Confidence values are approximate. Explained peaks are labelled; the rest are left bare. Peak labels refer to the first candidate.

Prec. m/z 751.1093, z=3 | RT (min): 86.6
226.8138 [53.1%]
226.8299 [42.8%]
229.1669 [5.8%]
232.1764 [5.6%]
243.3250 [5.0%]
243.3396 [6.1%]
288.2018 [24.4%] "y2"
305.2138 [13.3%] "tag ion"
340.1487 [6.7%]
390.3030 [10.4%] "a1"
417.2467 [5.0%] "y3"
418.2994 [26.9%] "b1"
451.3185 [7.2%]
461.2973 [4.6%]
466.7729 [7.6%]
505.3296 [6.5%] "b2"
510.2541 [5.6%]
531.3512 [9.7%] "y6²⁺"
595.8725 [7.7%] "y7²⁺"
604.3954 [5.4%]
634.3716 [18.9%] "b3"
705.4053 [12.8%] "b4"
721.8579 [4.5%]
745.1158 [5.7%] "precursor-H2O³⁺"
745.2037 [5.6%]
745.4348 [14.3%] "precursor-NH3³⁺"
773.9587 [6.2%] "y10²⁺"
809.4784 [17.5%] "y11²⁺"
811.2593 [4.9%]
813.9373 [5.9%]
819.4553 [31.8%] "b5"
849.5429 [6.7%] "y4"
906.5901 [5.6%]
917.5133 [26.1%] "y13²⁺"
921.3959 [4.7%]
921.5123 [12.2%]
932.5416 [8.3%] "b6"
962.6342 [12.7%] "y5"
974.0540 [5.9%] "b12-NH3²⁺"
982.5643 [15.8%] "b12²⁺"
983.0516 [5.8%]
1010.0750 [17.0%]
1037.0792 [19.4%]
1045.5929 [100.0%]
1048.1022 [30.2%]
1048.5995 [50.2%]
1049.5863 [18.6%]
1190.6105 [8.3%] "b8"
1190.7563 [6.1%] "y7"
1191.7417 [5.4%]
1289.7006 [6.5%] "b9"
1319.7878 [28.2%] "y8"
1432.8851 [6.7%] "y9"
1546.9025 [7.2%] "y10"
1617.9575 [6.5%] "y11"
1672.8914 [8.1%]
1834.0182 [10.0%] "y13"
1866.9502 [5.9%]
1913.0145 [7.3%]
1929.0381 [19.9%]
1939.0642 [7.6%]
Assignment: (+304.21)-ISEANIEEVIK(+304.21)EIR, probability 0.99
Formula: C87[13C]14H173N21[15N]4O31
Calculated mass: 2250.3080 Da
Error: -0.9 ppm
Matched intensity: 43%
Backbone bonds with an ion: 12 of 13
Protein: Signal recognition particle protein (srp54, Q6ML93)
Taxon: Bdellovibrio bacteriovorus
Order taken from the database: I13-R14

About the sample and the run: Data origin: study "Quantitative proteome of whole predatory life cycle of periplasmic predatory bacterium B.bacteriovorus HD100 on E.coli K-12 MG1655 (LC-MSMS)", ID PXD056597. The biological material was derived from Bdellovibrio bacteriovorus HD100. Conditions of this sample: strain: HD100 and K-12 MG1655; material: cell pellet; genotype: wild type; medium: Ca/HEPES buffer. Digestion: trypsin. Instrument used: Orbitrap Fusion Lumos.